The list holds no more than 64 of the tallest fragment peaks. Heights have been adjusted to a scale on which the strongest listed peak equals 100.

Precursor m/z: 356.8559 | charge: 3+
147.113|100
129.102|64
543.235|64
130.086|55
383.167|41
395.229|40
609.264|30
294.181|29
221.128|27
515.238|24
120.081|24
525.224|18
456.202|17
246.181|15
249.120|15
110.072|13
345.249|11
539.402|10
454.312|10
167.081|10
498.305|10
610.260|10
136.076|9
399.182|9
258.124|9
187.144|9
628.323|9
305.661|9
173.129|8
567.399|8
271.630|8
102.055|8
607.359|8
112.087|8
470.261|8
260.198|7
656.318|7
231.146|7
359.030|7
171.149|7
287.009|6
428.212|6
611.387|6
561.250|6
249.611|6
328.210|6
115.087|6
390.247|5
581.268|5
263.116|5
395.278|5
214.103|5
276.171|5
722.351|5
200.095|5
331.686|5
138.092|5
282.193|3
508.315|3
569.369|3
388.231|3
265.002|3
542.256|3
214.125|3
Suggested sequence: EMRGSITFK, 99%
Mass error: +2.3 ppm; Intensity explained: 50%; Cleavages seen: 5 of 8; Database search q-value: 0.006; Neutral mass: 1067.546 Da
What each peak is: y1 (147.113), y1-H2O (129.102), b5-H2O (543.235), y1-NH3 (130.086), y3 (395.229), y2 (294.181), immonium F (120.081), b4-H2O (456.202), b3-H2O (399.182), a1 (102.055), immonium R-NH3 (112.087), y8++ (470.261), b6-H2O (656.318), b5 (561.250), y2-H2O (276.171), b3-H2O++ (200.095), y4 (508.315)

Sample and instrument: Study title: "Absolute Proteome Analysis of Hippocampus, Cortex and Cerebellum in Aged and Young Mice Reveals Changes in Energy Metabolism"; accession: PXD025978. Taxonomy: Mus musculus. Sample conditions: strain: C57BL/10J; extract: SDS lysate, MED FASP LysC and trypsin digest. Protein digestion was performed with trypsin. For these measurements the instrument was Q Exactive HF and fragmentation was done by HCD.